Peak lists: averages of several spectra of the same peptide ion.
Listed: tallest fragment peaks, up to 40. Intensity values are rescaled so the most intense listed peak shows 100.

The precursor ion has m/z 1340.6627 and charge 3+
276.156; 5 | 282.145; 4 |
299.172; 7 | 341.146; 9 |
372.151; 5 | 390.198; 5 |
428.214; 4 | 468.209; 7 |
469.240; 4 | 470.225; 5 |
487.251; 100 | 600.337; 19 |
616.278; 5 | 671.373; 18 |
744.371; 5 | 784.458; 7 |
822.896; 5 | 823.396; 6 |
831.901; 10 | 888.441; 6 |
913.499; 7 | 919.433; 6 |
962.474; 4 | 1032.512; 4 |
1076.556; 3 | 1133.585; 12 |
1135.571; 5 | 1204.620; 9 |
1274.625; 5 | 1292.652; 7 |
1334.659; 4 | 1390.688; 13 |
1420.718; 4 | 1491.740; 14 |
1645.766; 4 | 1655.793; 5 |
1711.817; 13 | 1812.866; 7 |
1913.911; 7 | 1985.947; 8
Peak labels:
276.156,y2 +EK
390.198,y3 +N
487.251,y4 +P
600.337,y5 +L
671.373,y6 +A
784.458,y7 +I
913.499,y8 +E
1076.556,y9 +Y
1133.585,y10 +G
1204.620,y11 +A
1390.688,y13 +GE
1491.740,y14 +T
1711.817,y16 +GY
1812.866,y17 +T
1913.911,y18 +T
299.172,b3 +QAV
428.214,b4 +E
616.278,b6 +GM
744.371,b7 +K
1135.571,b10 +PFF
831.901,b16++
888.441,b17++ +L
469.240,y4-H2O
470.225,y4-NH3
282.145,b3-NH3
468.209,b5-NH3
1274.625,b12-NH3
1645.766,b16-NH3
822.896,b16-H2O++
1334.659,precursor-H2O+++
341.146,int PNE
372.151,int QAGD
823.396,b16-H2O++ 13C
Top hit: QAVEGMKPFFGVQAGDLFIATTGYTGEAGYEIALPNEK
Reliability: very high, 99%
Modifications: none
Molecular formula: C183H275N43O57S
Calculated monoisotopic mass: 4018.9663 Da
Protein: Aminomethyltransferase (gcvT, P27248)
Taxon: Escherichia coli
Order not fixed by the main ion series: Q1-V3, G5-M6, P8-F10, G11-D16, F18-A20, G23-Y24, G26-E27, E37-K38

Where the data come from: The sample originates from Escherichia coli. The peptide ions were fragmented by HCD.